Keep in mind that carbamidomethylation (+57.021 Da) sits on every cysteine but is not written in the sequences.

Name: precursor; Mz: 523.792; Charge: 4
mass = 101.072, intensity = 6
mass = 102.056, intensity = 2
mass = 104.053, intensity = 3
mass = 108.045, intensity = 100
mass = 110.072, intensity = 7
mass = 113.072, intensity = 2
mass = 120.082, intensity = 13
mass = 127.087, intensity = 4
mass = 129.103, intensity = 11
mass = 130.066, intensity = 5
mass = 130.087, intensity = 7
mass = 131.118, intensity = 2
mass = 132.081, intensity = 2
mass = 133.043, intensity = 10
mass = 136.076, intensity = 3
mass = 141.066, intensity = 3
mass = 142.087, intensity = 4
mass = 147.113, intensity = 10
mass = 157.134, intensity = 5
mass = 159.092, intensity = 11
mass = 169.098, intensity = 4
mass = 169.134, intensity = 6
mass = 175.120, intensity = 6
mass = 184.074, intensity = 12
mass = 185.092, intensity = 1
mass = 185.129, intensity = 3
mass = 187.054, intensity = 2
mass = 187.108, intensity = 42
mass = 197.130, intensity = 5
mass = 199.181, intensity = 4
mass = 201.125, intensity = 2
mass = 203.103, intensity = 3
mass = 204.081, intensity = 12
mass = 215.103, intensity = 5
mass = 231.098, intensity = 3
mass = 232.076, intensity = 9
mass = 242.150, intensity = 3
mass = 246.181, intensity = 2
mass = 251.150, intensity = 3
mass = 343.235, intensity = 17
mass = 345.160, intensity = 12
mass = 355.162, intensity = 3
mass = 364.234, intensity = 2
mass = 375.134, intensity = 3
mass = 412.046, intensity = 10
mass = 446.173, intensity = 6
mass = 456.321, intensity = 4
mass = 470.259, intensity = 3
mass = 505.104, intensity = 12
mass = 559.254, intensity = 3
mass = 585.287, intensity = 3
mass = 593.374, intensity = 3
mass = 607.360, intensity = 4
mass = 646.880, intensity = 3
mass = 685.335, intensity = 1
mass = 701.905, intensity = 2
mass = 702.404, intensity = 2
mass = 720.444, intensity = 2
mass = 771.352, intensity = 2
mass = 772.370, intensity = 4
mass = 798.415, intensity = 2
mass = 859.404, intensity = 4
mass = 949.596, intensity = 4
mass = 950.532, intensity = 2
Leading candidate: DVCALLQTEIDKLHLPVK
Estimated probability: 99%
Molecular formula: C93H158N24O28S | Share of listed intensity explained: 36% | Source protein: glucokinase (NCU00575, Q7SF75) | Protein positions: 425-442 | Measured neutral mass: 2091.139 Da | Order not fixed by the main ion series: D1-V2, L6-Q7, T8-I10, D11-L13
Ion assignments: {"y1": 147.11, "y2": 246.18, "y3": 343.24, "y4": 456.32, "y5": 593.37, "y8": 949.60, "y11++": 646.88, "b2": 215.10, "b3": 375.13, "b4": 446.17, "b5": 559.25, "y1-H2O": 129.10, "y1-NH3": 130.09, "y12-H2O++": 701.91, "y12-NH3++": 702.40, "b12-NH3++": 685.34, "a2": 187.11, "int(CAL)": 345.16, "int(LHL)": 364.23, "Q immonium": 101.07, "E immonium": 102.06, "H immonium": 110.07, "C(cam) immonium": 133.04}

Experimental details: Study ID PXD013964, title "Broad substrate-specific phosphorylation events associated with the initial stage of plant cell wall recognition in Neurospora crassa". Sample organism: Neurospora crassa. Experimental condition: strain: FGSC 2489; genotype: wild type; medium: Vogel's salts, pre-grown on 2% sucrose; treatment: D-xylose; dose: 2 mM; time: 2 minute. The protease here was trypsin. Instrument used: Q Exactive.